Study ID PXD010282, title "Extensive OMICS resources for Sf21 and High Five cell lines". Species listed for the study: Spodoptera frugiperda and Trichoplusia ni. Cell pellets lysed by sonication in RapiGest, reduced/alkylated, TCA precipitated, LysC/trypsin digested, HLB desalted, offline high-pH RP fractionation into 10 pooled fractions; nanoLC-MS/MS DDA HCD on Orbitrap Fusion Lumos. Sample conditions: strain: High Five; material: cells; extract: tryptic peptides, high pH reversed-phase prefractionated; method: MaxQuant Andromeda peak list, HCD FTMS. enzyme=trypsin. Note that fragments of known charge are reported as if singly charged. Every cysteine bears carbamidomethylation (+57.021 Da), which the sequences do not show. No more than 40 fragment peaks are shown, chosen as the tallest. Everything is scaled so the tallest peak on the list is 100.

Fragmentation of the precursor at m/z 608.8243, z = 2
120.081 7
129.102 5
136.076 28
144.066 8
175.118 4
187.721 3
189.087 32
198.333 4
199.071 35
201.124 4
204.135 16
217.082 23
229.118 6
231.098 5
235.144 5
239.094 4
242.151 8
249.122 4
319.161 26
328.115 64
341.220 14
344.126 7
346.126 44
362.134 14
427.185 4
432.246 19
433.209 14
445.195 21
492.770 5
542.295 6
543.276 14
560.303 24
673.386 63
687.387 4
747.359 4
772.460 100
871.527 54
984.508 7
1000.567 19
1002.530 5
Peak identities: y2 +GK at 204.135 | y3 +D at 319.161 | y4 +I at 432.246 | y5 +Q at 560.303 | y6 +L at 673.386 | y7 +V at 772.460 | y8 +V at 871.527 | y9 +E at 1000.567 | b2 +DT at 217.082 | b3 +E at 346.126 | b4 +V at 445.195 | y1-H2O at 129.102 | y5-H2O at 542.295 | y5-NH3 at 543.276 | b2-H2O at 199.071 | b3-H2O at 328.115 | b4-H2O at 427.185 | a2 at 189.087 | internal EV-CO at 201.124 | internal EV at 229.118 | internal TE at 231.098 | internal LQ at 242.151 | internal VLQ at 341.220
Matches:
#1 DTEVVLQIDGK, 0.99
Mods: none | Mass error: -0.5 ppm | Intensity explained: 83% | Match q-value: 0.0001 | Measured neutral mass: 1215.634 Da | Order not fixed by the main ion series: D1-T2, G10-K11